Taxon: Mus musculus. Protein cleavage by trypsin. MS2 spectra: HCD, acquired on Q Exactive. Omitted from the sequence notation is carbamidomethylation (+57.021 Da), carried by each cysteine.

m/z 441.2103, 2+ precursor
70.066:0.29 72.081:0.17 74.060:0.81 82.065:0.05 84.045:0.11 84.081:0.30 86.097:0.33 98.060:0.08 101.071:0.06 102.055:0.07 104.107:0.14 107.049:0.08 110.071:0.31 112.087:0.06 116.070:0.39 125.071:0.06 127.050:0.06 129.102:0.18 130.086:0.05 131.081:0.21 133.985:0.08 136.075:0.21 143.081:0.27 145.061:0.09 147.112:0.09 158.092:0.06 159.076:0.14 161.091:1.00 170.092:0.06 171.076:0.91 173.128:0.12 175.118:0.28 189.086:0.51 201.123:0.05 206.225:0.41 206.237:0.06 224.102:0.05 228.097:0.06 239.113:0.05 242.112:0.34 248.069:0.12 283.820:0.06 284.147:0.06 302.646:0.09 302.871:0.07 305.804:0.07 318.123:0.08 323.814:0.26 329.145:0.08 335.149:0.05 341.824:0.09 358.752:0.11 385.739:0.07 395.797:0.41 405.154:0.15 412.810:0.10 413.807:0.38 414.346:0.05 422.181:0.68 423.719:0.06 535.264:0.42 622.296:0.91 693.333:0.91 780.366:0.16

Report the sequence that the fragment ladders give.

The precursor ion (m/z 441.2103, charge 2+) has a neutral mass of 880.406 Da.

The y series goes from the C-terminus, and its starting value is water plus a proton (19.018):
y1 175.118: +156.100 = R
y2 335.149: +160.031 = C(+57.02)
y3 422.181: +87.032 = S
y4 535.264: +113.083 = L/I
y5 622.296: +87.032 = S
y6 693.333: +71.037 = A
y7 780.366: +87.033 = S
From the final y ion to the full peptide (MH+): 101.05 = T

The peptide matched here is TSASISCR; its mass is calculated as 880.407 Da. The masses do not tell L from I, so that choice is not read from the ladders.

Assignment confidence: high
Annotation:
175.118 y(1)
335.149 y(2)
422.181 y(3)
535.264 y(4)
622.296 y(5)
693.333 y(6)
780.366 y(7)
189.086 b(2)
158.092 y(1)-NH3
318.123 y(2)-NH3
405.154 y(3)-NH3
302.646 y(5)-H2O^2+
171.076 b(2)-H2O
242.112 b(3)-H2O
329.145 b(4)-H2O
74.060 a(1)
161.091 a(2)
131.081 int. SA-CO
159.076 int. SA
173.128 int. SI-CO
201.123 int. SI
248.069 int. SC
86.097 imm(L/I)
112.087 imm(R-NH3)